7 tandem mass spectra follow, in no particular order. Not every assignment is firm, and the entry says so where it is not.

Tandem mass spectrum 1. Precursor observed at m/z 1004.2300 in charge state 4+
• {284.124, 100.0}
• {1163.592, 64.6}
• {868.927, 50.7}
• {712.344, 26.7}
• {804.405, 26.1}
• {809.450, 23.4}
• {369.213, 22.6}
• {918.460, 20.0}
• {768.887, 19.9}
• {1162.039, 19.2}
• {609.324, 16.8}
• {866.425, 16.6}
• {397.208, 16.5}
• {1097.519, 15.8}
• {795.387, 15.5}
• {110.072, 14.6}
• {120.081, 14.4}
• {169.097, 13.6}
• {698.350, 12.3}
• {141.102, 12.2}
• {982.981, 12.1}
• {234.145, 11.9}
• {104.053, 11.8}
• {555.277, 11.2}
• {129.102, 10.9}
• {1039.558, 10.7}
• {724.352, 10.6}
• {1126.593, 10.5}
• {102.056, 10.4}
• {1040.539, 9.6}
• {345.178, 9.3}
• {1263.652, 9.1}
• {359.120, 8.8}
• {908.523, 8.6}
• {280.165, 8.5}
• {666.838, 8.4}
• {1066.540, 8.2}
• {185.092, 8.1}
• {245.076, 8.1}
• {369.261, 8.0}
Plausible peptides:
* [Acetyl]-C[Carbamidomethyl]EKPLLEKSHC[Carbamidomethyl]IAEVENDEMPADLPSLAADFVESK: 0.60
Identified fragments: 102.056 imm(E); 104.053 imm(M); 110.072 imm(H); 120.081 imm(F); 129.102 y1-H2O; 234.145 y2; 284.124 int. PAD; 345.178 y3-H2O; 359.120 int. END; 369.213 int. PSLA; 397.208 int. PADL; 555.277 int. PSLAAD; 609.324 y5; 724.352 y6; 795.387 y7; 866.425 y8; 1040.539 b8; 1066.540 y10; 1097.519 b29+++; 1163.592 y11

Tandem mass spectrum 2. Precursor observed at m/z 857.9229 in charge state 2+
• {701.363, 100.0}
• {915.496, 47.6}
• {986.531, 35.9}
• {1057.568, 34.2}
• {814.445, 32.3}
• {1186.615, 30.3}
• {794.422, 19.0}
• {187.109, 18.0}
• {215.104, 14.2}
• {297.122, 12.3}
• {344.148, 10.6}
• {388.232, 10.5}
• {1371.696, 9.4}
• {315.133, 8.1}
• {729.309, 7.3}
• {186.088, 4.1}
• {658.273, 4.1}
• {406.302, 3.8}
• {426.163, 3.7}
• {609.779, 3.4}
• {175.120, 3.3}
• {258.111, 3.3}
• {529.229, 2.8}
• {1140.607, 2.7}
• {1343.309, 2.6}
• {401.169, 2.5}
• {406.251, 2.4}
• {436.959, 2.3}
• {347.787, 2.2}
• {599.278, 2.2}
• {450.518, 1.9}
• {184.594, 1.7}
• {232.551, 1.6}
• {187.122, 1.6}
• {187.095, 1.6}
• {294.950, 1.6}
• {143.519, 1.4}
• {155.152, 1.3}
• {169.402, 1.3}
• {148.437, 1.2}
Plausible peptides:
* DVEGQEAATLPSEGGVR: 0.99
Identified fragments: 175.120 y1; 186.088 int. GQ; 187.109 a2; 215.104 b2; 258.111 int. QE; 297.122 int. EGQ-H2O; 315.133 int. EGQ; 344.148 b3; 388.232 y4; 401.169 b4; 529.229 b5; 658.273 b6; 701.363 y7; 729.309 b7; 814.445 y8; 915.496 y9; 986.531 y10; 1057.568 y11; 1186.615 y12; 1371.696 y14

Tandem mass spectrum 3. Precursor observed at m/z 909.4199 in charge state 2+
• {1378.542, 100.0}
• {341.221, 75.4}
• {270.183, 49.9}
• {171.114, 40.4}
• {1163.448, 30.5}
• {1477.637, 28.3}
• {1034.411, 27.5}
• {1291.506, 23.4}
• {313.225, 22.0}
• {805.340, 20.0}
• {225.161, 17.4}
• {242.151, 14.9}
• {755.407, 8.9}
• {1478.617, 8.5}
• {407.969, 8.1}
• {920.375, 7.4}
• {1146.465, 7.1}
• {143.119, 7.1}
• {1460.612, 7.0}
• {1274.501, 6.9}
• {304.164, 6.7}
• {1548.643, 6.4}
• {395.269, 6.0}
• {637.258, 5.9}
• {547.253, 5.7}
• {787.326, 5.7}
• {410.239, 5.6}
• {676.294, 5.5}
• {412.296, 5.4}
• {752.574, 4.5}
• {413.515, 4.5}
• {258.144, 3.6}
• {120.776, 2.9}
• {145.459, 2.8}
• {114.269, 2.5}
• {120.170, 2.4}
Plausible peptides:
* VAVAVSQENDEENEER: 0.99
Identified fragments: 143.119 a2; 171.114 b2; 242.151 int. AVA; 270.183 b3; 304.164 y2; 313.225 a4; 341.221 b4; 547.253 y4; 637.258 y10-H2O++; 676.294 y5; 787.326 y6-H2O; 805.340 y6; 920.375 y7; 1034.411 y8; 1163.448 y9; 1274.501 y10-NH3; 1291.506 y10; 1378.542 y11; 1548.643 y13

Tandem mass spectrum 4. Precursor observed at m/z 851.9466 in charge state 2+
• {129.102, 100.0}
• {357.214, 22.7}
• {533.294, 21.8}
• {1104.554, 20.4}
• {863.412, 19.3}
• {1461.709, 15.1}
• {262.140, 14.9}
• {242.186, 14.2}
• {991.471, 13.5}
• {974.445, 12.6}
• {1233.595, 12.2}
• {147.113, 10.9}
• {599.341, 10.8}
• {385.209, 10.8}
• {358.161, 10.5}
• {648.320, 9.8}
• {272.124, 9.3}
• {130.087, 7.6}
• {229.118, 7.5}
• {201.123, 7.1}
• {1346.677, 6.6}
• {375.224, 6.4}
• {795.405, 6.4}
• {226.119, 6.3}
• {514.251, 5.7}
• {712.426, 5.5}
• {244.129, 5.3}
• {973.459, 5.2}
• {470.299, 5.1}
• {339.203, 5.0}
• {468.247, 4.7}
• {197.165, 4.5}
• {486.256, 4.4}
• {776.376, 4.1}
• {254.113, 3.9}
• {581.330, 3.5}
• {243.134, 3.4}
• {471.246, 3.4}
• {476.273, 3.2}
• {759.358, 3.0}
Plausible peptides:
* IQ[Deamidated]DIELKSVTSNLNQ: 0.75
* LAEAEETARTAERQK: 0.15
Identified fragments, taking the likeliest candidate: 243.134 b2; 358.161 b3; 471.246 b4; 795.405 y14++

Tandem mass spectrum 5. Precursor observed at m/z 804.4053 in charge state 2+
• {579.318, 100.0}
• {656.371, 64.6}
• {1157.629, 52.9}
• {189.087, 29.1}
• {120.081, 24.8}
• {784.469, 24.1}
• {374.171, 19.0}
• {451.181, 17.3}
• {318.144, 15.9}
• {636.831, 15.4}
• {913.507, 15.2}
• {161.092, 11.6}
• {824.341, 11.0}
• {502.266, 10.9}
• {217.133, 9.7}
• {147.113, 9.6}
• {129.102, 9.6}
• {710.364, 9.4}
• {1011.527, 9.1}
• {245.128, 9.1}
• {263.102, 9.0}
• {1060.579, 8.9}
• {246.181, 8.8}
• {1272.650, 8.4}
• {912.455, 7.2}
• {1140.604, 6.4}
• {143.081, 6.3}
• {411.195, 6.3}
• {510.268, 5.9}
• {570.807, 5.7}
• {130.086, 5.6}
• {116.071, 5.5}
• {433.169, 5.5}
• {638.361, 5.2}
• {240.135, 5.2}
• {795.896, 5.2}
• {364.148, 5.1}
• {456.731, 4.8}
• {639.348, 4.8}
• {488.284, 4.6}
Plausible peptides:
* STFDPFEKPANQVK: 0.99
Identified fragments: 120.081 imm(F); 129.102 y1-H2O; 130.086 y1-NH3; 147.113 y1; 161.092 a2; 189.087 b2; 217.133 int. PF-CO; 245.128 int. PF; 246.181 y2; 263.102 int. FD; 318.144 b3-H2O; 364.148 int. TFD; 374.171 int. PFE; 411.195 int. PANQ; 433.169 b4-H2O; 451.181 b4; 488.284 y4; 502.266 int. PFEK; 510.268 int. PANQV; 570.807 y10-NH3++; 579.318 y10++; 636.831 y11++; 639.348 y6-NH3; 656.371 y6; 710.364 y12++; 784.469 y7; 795.896 precursor-NH3++; 824.341 b7; 913.507 y8; 1060.579 y9; 1140.604 y10-NH3; 1157.629 y10; 1272.650 y11

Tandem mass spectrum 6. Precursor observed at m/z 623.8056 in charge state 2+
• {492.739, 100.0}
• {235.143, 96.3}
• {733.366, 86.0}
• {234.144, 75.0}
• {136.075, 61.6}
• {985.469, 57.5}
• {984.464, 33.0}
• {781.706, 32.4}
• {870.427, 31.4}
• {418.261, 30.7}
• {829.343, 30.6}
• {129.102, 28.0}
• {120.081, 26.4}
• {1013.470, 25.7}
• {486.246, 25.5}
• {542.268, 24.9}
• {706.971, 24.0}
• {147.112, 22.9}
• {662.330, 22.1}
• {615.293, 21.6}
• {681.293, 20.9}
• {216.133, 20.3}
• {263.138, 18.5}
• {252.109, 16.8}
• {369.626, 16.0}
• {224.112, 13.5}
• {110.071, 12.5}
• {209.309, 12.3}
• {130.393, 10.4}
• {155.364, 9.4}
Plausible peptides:
* YVNHAEDLASK: 0.99
Identified fragments: 110.071 imm(H); 129.102 y1-H2O; 136.075 imm(Y); 147.112 y1; 216.133 y2-H2O; 224.112 int. NH-CO; 234.144 y2; 235.143 a2; 252.109 int. NH; 263.138 b2; 418.261 y4; 492.739 y9++; 542.268 y10++; 615.293 precursor-NH3++; 662.330 y6; 733.366 y7; 829.343 b7; 870.427 y8; 984.464 y9; 985.469 a9; 1013.470 b9

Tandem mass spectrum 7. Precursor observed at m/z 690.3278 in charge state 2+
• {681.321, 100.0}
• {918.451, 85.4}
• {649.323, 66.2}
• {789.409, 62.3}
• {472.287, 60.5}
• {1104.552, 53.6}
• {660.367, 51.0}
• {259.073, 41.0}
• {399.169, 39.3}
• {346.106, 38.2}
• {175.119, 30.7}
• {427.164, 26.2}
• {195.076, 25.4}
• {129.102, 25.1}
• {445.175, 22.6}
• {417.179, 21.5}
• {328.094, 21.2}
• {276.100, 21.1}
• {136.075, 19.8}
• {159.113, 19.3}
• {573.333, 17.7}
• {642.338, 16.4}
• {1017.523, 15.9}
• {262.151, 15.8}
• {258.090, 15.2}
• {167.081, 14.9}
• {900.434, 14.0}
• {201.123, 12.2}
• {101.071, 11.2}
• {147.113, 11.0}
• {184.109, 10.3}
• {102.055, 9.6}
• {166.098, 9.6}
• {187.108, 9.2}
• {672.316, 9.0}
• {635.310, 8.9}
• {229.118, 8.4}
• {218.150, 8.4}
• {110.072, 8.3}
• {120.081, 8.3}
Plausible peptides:
* QM[Oxidation]SVEESTPISR: 0.99
Identified fragments: 101.071 a1; 102.055 imm(E); 159.113 int. SV-CO; 175.119 y1; 187.108 int. SV; 201.123 int. IS; 229.118 int. VE; 258.090 b2-H2O; 259.073 b2-NH3; 262.151 y2; 276.100 b2; 346.106 b3-NH3; 445.175 b4-NH3; 472.287 y4; 573.333 y5; 660.367 y6; 681.321 precursor-H2O++; 789.409 y7; 900.434 y8-H2O; 918.451 y8; 1017.523 y9; 1104.552 y10

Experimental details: Source organism: Homo sapiens. Ion dissociation was performed by HCD.